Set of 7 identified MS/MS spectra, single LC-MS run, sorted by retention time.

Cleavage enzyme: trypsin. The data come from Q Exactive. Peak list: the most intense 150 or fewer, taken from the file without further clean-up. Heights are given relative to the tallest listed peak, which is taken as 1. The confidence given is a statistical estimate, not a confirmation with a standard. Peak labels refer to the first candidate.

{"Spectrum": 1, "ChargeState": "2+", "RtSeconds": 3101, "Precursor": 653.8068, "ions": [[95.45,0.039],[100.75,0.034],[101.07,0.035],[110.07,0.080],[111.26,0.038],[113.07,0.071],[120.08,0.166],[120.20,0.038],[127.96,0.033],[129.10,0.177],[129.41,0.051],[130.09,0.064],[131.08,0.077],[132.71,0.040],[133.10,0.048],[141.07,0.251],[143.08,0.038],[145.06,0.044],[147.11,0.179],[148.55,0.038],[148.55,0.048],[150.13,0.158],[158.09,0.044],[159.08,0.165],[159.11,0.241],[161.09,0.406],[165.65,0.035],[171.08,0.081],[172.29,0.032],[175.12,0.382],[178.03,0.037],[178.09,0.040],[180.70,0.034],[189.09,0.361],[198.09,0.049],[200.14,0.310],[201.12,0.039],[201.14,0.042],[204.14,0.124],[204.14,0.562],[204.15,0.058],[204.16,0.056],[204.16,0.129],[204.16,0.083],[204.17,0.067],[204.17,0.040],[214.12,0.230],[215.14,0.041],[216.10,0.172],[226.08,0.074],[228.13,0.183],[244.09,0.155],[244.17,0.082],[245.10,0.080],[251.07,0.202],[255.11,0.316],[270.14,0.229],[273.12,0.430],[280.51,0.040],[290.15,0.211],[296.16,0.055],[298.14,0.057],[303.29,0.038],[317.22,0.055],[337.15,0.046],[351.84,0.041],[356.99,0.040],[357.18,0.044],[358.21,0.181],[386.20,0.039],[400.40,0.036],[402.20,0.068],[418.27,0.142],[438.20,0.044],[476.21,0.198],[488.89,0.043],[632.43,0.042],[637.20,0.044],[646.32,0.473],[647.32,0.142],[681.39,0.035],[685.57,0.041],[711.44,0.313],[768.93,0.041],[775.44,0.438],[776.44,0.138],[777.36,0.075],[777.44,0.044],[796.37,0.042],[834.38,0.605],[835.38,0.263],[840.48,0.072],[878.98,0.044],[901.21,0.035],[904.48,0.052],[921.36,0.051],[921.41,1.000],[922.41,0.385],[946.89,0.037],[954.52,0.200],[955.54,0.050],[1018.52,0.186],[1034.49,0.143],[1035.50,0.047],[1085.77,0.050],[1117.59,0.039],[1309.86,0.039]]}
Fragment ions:
131.08	a2
141.07	b2-H2O
158.09	y1-NH3
159.08	b2
175.12	y1
228.13	internal GLG
255.11	b3-H2O
273.12	b3
290.15	y2
357.18	internal GLGE
358.21	a4
386.20	b4
476.21	y4
646.32	y6
647.32	y6 isotope
777.36	y7
834.38	y8
835.38	y8 isotope
921.41	y9
922.41	y9 isotope
1034.49	y10
1035.50	y10 isotope
Sequences that fit: {"GTNLSGMGLGEDR": 0.99}
Mods: none
Chemical formula: C51H87N17O21S
Intensity explained: 41%

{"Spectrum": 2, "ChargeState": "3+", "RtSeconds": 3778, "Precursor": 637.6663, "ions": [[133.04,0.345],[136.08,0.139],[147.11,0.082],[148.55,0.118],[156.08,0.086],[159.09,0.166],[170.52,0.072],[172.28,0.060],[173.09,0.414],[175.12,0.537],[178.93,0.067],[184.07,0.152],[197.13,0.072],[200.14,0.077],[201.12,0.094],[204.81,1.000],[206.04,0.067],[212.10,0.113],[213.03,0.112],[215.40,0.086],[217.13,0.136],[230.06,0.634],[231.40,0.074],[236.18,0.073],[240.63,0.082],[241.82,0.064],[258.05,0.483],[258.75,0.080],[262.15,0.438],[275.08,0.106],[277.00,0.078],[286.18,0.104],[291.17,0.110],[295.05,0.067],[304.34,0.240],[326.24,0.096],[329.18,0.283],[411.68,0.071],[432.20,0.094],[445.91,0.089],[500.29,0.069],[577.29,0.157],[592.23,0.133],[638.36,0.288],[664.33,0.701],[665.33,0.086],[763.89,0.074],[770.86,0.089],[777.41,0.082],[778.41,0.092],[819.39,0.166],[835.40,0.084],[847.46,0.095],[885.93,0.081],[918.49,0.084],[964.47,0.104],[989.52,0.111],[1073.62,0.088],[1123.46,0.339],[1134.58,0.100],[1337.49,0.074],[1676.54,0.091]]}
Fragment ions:
175.12	y1
200.14	b2
262.15	y2
329.18	b3
577.29	y5
664.33	y6
665.33	y6 isotope
777.41	y7
1134.58	b11
Sequences that fit: {"AKEPPPNLTDAISTVDSR": 0.90}
Mods: none
Chemical formula: C81H135N23O30
Intensity explained: 24%

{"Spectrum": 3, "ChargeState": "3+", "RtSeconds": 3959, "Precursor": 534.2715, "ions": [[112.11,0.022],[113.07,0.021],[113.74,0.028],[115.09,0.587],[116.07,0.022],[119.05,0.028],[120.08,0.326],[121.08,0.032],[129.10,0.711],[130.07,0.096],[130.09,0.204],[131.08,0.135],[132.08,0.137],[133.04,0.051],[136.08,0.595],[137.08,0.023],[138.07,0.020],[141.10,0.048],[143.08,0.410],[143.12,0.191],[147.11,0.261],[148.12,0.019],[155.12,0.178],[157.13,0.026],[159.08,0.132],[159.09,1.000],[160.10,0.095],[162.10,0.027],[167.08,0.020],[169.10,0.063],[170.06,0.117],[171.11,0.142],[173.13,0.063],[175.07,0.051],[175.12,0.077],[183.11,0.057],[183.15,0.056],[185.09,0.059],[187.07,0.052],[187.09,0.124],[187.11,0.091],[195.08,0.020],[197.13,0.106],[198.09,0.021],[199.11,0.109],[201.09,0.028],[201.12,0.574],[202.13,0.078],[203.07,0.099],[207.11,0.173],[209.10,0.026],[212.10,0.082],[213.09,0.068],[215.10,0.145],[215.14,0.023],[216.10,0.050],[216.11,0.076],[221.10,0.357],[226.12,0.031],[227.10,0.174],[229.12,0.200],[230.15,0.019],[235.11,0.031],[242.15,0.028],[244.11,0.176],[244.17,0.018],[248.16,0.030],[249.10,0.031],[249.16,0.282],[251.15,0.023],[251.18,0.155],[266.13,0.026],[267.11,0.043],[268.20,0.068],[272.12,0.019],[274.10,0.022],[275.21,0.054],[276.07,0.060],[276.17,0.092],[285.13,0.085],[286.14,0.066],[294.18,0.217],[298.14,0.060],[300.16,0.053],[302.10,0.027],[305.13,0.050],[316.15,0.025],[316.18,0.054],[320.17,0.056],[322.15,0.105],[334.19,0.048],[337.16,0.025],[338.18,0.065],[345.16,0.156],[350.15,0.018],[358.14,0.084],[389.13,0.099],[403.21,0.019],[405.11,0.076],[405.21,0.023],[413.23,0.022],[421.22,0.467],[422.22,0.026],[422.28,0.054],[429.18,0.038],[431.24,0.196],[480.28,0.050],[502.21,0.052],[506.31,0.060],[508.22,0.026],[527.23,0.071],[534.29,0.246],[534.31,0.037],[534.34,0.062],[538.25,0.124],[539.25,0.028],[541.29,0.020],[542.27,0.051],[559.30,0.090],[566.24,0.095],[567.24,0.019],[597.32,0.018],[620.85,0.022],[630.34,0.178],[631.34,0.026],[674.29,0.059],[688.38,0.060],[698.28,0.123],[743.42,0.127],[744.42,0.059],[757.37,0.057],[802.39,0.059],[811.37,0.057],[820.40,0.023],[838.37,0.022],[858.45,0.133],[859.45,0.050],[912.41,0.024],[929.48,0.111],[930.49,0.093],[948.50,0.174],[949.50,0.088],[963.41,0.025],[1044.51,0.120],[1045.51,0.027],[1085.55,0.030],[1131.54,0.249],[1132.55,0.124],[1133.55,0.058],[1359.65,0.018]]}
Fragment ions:
115.09	a2
120.08	imm(F)
121.08	imm(F) isotope
129.10	y1-H2O
130.09	y1-NH3
143.08	b2
147.11	y1
148.12	y1 isotope
242.15	b3
274.10	internal SDA
276.17	y2-H2O
286.14	internal AVD
294.18	y2
298.14	internal DLS-H2O
300.16	internal ADL
302.10	internal DAD
316.15	internal DLS
337.16	internal AQH
389.13	internal SDAD
413.23	y3-H2O
431.24	y3
541.29	y4-H2O
542.27	y4-NH3
559.30	y4
630.34	y5
631.34	y5 isotope
743.42	y6
744.42	y6 isotope
858.45	y7
859.45	y7 isotope
929.48	y8
930.49	y8 isotope
1044.51	y9
1045.51	y9 isotope
1131.54	y10
1132.55	y10 isotope
1133.55	y10 2nd isotope
1359.65	y12
Sequences that fit: {"AAVDLSDADLAQHFK": 0.99}
Mods: none
Chemical formula: C70H109N19O24
Intensity explained: 32%

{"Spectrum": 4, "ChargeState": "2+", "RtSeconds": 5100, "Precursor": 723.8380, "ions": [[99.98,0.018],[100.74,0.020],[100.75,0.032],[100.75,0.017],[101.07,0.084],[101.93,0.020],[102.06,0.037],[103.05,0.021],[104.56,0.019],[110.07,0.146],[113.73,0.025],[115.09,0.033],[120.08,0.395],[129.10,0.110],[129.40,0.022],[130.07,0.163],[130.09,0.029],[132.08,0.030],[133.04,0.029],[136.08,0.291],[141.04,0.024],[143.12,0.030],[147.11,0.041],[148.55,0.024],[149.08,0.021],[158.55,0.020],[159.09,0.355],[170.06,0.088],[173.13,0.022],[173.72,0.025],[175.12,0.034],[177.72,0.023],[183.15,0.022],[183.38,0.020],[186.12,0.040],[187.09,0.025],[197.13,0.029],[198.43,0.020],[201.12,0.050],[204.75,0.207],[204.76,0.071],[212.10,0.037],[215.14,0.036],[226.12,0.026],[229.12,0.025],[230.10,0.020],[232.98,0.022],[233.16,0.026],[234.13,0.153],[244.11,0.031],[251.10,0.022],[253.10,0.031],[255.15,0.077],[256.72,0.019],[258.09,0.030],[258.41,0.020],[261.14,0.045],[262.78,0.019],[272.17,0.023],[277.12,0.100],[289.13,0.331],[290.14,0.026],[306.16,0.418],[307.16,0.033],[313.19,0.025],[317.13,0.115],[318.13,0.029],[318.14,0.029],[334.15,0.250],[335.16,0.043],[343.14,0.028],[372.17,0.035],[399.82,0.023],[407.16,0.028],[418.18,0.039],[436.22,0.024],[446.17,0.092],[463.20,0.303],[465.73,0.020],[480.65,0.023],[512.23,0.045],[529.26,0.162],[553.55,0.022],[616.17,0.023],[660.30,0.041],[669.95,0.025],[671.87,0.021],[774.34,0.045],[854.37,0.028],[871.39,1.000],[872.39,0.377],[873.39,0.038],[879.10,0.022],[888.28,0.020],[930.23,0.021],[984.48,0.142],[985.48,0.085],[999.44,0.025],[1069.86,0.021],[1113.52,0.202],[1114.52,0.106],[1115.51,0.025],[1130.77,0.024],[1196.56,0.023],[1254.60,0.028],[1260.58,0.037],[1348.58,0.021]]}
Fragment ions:
102.06	imm(E)
120.08	imm(F)
133.04	imm(C(cam))
159.09	imm(W)
175.12	y1
212.10	internal PN
230.10	internal PC[Carbamidomethyl]-CO
255.15	y2-NH3
258.09	internal PC[Carbamidomethyl]
272.17	y2
277.12	internal FE
306.16	a2
307.16	a2 isotope
334.15	b2
335.16	b2 isotope
343.14	internal PNM
463.20	b3
512.23	y4-NH3
529.26	y4
660.30	y5
774.34	y6
854.37	y7-NH3
871.39	y7
872.39	y7 isotope
873.39	y7 2nd isotope
984.48	y8
985.48	y8 isotope
1113.52	y9
1114.52	y9 isotope
1260.58	y10
Sequences that fit: {"WFELPNMPC[Carbamidomethyl]PR": 0.99}
Mods: carbamidomethylation on C9
Chemical formula: C66H95N17O16S2
Intensity explained: 56%

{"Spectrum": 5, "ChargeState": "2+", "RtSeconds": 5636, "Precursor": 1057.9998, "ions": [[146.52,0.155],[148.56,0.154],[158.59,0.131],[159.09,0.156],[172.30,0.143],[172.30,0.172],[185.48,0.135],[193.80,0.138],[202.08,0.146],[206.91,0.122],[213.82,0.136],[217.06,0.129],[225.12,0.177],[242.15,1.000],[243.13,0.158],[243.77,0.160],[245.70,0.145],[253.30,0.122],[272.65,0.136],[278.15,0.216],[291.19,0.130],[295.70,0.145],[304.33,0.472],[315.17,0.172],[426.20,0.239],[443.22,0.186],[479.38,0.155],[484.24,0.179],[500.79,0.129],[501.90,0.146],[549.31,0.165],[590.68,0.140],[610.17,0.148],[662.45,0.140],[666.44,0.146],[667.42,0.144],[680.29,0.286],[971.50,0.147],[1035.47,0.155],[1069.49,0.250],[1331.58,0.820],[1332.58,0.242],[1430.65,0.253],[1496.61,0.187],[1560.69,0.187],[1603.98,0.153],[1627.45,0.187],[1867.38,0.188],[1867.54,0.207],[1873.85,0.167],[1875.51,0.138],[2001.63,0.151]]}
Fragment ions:
225.12	b2-NH3
242.15	b2
278.15	y2
315.17	internal SNL
426.20	b4-NH3
443.22	b4
680.29	y6
1069.49	y9
1331.58	y11
1332.58	y11 isotope
1430.65	y12
1873.85	y16
Sequences that fit: {"IQSNLEVFDFELSAEDMK": 0.90}
Mods: none
Chemical formula: C93H143N21O33S
Intensity explained: 39%

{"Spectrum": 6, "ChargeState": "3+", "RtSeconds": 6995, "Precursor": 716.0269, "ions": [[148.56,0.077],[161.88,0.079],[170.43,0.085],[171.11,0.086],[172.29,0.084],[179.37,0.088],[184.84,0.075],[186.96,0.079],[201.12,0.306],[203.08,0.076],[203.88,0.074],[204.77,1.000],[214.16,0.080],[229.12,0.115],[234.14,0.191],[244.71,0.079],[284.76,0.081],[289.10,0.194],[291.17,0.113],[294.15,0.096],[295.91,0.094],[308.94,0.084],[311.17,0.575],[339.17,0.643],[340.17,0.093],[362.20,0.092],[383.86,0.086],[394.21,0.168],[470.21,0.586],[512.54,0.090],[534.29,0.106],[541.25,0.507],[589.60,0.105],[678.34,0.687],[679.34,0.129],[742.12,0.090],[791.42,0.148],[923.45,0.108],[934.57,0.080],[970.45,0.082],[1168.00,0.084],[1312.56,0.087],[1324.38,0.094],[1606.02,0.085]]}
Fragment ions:
171.11	internal AV
203.08	internal MA
234.14	y2
289.10	internal C[Carbamidomethyl]Q
311.17	a3
339.17	b3
340.17	b3 isotope
362.20	y3
470.21	b4
534.29	y5
541.25	b5
678.34	y7
679.34	y7 isotope
791.42	y8
Sequences that fit: {"[Gln->pyro-Glu]-QNIMAVVNTIC[Carbamidomethyl]QLGSTAQSK": 0.90}
Mods: cyclisation to pyroglutamate on the N-terminus and carbamidomethylation on C11
Chemical formula: C89H152N26O31S2
Intensity explained: 52%

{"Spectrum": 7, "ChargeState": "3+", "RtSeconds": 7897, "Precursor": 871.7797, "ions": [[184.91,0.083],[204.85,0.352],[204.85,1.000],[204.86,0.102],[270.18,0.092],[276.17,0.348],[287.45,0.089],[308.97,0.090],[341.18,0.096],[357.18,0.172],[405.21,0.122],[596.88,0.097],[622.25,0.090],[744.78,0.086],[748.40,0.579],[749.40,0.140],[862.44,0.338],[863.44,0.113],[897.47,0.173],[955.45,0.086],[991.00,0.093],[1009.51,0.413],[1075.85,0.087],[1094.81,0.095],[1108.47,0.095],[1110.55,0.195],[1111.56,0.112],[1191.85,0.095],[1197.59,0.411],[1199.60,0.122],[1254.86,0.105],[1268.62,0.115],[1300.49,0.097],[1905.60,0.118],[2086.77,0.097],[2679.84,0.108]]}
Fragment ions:
270.18	b3
276.17	y2
357.18	internal GLAD
405.21	y3
748.40	y6
749.40	y6 isotope
862.44	y7
863.44	y7 isotope
897.47	b9
1009.51	y8
1110.55	y9
1111.56	y9 isotope
1197.59	y10
1268.62	y11
Sequences that fit: {"VGLADIDNVFTSLASTFNPFVETR": 0.90}
Mods: none
Chemical formula: C118H181N29O38
Intensity explained: 50%